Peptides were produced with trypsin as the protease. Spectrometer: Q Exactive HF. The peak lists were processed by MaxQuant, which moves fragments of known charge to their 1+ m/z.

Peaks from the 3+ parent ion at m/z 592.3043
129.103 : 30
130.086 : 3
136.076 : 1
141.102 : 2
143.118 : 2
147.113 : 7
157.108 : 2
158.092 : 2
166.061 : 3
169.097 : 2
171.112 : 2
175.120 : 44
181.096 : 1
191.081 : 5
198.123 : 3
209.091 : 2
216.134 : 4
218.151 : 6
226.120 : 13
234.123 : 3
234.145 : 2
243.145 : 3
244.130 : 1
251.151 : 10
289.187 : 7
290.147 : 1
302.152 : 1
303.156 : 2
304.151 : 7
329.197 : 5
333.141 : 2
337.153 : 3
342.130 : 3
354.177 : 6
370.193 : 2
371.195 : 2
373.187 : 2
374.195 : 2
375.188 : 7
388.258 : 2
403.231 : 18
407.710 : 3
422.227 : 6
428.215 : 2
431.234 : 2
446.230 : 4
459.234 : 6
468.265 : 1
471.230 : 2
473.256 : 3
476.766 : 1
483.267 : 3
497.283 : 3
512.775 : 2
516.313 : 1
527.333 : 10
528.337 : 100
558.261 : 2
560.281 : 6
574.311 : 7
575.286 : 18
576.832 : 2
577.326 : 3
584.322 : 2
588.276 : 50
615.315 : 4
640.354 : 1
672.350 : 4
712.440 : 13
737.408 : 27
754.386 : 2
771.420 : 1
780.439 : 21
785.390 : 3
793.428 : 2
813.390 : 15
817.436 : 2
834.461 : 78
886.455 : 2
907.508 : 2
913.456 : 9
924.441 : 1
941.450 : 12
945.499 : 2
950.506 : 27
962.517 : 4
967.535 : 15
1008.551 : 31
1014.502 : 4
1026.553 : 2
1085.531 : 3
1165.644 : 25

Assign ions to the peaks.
{"y1": 175.120, "y4": 468.265, "y6": 640.354, "y7": 737.408, "y8": 834.461, "y9": 962.517, "b5": 459.234, "b6": 588.276, "b8": 813.390, "b9": 941.450, "b9++": 471.230, "y1-H2O": 157.108, "y1-NH3": 158.092, "y8-NH3": 817.436, "y9-NH3": 945.499, "y9-NH3++": 473.256, "a5": 431.234, "a6": 560.281, "a8": 785.390, "a9": 913.456, "PQQ internal": 354.177}

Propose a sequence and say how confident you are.
RGSSAEPQQPPATHGVR (firm)

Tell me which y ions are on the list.
y1, y4, y6, y7, y8 and y9.

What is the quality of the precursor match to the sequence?
The calculated m/z comes out at 592.3030, for an error of +2.3 ppm.

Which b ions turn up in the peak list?
b5, b6, b8 and b9.